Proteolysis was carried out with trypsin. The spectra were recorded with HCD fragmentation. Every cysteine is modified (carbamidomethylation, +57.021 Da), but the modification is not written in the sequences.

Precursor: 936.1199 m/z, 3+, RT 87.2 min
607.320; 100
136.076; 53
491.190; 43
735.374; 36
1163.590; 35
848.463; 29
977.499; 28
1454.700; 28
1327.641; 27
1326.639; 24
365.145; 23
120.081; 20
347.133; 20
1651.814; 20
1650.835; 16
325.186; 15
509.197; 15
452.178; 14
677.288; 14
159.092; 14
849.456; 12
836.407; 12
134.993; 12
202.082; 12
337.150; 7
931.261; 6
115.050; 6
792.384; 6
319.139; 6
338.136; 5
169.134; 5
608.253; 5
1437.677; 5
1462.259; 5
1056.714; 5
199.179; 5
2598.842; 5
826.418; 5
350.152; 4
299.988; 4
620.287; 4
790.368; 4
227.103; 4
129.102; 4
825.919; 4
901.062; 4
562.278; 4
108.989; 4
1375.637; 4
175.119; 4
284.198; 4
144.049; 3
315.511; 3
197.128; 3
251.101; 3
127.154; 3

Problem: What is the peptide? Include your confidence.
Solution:
* [Carbamyl]-ASYSGVSLFSNPVQYWEIQPSTFR, firm, 99%

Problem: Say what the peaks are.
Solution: 175.119 y1+ +R; 607.320 y5+; 735.374 y6+ +Q; 848.463 y7+ +I; 977.499 y8+ +E; 1163.590 y9+ +W; 1326.639 y10+ +Y; 1454.700 y11+ +Q; 1650.835 y13+ +PV; 825.919 y13++; 115.050 b1+ +[Carbamyl]-A; 202.082 b2+ +S; 365.145 b3+ +Y; 452.178 b4+ +S; 509.197 b5+ +G; 1437.677 y11-NH3+; 347.133 b3-H2O+; 491.190 b5-H2O+; 677.288 b7-H2O+; 790.368 b8-H2O+; 337.150 a3+; 169.134 PV-CO internal; 197.128 PV internal; 251.101 SY internal; 325.186 PVQ internal; 338.136 SYS internal; 350.152 YW internal; 120.081 immonium F; 136.076 immonium Y; 159.092 immonium W; 826.418 y13++ isotope; 1327.641 y10+ isotope